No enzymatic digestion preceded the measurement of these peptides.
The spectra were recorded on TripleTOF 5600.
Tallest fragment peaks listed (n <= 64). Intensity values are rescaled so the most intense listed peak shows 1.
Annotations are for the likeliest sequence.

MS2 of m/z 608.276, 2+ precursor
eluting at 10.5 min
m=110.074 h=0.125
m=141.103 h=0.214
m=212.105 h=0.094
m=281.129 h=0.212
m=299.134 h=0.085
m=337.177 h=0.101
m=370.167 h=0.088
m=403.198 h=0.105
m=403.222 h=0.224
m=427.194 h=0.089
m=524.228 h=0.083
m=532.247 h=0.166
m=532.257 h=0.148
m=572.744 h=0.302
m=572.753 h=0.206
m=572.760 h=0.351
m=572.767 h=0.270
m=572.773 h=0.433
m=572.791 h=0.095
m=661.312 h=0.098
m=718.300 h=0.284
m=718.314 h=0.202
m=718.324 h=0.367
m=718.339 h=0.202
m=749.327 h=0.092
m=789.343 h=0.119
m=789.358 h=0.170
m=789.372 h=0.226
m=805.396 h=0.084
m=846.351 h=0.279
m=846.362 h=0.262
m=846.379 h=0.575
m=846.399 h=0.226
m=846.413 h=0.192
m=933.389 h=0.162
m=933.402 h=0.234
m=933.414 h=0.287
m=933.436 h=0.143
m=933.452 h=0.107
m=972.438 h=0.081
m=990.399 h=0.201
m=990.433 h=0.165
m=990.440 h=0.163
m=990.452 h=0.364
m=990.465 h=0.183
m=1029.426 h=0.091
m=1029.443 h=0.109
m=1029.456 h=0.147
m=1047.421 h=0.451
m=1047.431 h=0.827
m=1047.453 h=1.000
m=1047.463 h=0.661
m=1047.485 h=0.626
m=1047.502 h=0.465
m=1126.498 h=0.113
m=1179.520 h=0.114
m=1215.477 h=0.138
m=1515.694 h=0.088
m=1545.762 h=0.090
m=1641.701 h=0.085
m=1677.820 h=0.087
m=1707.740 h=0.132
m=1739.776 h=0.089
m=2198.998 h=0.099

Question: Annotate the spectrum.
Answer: 532.257 (y4); 718.314 (y6 +GE); 789.358 (y7 +A); 846.379 (y8 +G); 933.414 (y9 +S); 990.433 (y10 +G); 1047.453 (y11 +G); 524.228 (y11++); 572.753 (y12++ +P); 370.167 (b5); 427.194 (b6 +G); 972.438 (y10-H2O); 1029.443 (y11-H2O); 1126.498 (y12-H2O); 141.103 (a2); 212.105 (int. PGG); 299.134 (int. PGGS)

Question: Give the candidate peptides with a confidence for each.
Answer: APGGSGAGEERMP - very strong

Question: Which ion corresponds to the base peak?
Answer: It is y11 at m/z 1047.453: the last 11 residues (GGSGAGEERMP), charge 1+.

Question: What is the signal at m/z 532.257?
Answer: The identity of the m/z 532.257 peak is y4: the last 4 residues (ERMP), charge 1+.

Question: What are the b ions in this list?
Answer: b5 and b6.